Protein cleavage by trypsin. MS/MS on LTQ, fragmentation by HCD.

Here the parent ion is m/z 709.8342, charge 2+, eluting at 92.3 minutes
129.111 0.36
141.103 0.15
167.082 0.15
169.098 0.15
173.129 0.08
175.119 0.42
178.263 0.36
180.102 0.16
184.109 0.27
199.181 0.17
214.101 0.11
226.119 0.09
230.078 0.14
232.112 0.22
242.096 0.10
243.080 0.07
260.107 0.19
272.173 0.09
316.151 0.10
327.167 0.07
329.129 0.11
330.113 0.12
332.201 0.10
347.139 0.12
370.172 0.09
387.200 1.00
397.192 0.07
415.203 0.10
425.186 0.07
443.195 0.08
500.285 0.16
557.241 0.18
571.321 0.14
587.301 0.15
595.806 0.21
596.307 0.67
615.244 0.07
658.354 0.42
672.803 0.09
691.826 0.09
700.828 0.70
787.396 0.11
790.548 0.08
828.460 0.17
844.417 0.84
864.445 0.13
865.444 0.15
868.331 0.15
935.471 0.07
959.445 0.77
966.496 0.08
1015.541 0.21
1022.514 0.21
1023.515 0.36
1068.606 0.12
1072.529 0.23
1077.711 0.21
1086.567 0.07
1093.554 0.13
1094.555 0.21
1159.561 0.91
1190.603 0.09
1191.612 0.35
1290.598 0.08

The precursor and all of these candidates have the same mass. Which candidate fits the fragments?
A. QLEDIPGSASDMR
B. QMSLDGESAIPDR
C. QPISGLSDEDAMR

B (QMSLDGESAIPDR). Looking at matched b and y ions, we get 2 for A, 13 for B and 3 for C.

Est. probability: 0.99
Ion assignments:
175.119,y1
232.112,a2
242.096,b2-H2O
243.080,b2-NH3
260.107,b2
316.151,internal SLD
329.129,b3-H2O
330.113,b3-NH3
347.139,b3
370.172,y3-NH3
387.200,y3
443.195,b4-NH3
500.285,y4
557.241,b5-H2O
571.321,y5
615.244,b6-NH3
658.354,y6
700.828,parent-H2O++
787.396,y7
844.417,y8
959.445,y9
1072.529,y10
1159.561,y11
1290.598,y12